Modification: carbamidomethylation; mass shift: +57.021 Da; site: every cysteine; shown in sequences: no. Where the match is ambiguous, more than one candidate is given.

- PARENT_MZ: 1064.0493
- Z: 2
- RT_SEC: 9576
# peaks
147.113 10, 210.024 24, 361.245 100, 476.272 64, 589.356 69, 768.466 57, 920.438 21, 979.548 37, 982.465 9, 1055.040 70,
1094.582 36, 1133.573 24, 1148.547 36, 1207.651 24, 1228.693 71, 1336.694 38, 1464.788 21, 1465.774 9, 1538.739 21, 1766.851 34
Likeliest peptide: FTAEDVKEIDFKDLN(deam)TLK
Confidence in the match: 99%
Other candidates: none
Formula: C96H151N21O33
Calculated mass: 2126.0783 Da
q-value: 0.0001
Source protein: Small ribosomal subunit protein bS18 (rpsR, Q88DE9)
Protein positions: 13-30
Organism: Pseudomonas putida
Precursor neutral mass: 2126.084 Da
Order not shown by the fragments: F1-V6, F11-D13, T16-L17
Peak annotations: 147.11 [y1] | 361.25 [y3] | 476.27 [y4] | 589.36 [y5] | 920.44 [b8] | 979.55 [y8] | 1055.04 [parent-H2O^2+] | 1094.58 [y9] | 1148.55 [b10] | 1207.65 [y10] | 1336.69 [y11] | 1464.79 [y12] | 1538.74 [b13] | 1766.85 [b15]

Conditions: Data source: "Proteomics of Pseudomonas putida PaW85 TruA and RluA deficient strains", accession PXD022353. Sample: Pseudomonas putida KT2440. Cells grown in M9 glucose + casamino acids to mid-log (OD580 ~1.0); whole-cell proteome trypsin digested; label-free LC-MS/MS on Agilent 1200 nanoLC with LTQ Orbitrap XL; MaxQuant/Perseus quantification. The sample: strain: PaW85 (KT2440 isogenic); material: whole cells; genotype: wild type; medium: M9 glucose + casamino acids; time: mid-log phase. Protein digestion was performed with trypsin. Instrument = LTQ Orbitrap XL.